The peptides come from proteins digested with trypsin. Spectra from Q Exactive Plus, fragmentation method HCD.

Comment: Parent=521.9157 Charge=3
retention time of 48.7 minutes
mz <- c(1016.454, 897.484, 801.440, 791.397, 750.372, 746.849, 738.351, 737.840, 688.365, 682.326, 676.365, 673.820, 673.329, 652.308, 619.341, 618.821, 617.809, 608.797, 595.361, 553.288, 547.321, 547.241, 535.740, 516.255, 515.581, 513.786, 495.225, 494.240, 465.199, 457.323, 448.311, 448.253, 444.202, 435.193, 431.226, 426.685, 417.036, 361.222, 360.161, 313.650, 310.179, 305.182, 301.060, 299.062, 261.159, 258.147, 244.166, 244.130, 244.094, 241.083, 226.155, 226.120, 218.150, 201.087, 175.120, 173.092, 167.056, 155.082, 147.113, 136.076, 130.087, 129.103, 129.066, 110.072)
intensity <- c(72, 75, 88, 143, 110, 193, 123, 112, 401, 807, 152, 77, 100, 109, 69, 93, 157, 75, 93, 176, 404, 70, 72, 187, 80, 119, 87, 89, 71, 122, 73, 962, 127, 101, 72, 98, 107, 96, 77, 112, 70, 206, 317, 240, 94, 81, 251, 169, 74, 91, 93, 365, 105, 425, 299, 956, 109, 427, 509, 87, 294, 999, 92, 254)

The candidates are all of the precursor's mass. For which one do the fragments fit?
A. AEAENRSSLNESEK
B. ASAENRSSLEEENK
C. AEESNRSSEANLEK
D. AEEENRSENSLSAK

The peptide is AEEENRSENSLSAK (D).

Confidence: high
Peak assignments: y1-H2O at 129.10, y1-NH3 at 130.09, y1 at 147.11, a2 at 173.09, b2 at 201.09, y2 at 218.15, y3 at 305.18, y6++ at 310.18, y10++ at 553.29, y11-H2O++ at 608.80, y11++ at 617.81, y6 at 619.34, y12-H2O++ at 673.33, y12-NH3++ at 673.82, y12++ at 682.33, y13-H2O++ at 737.84, y13++ at 746.85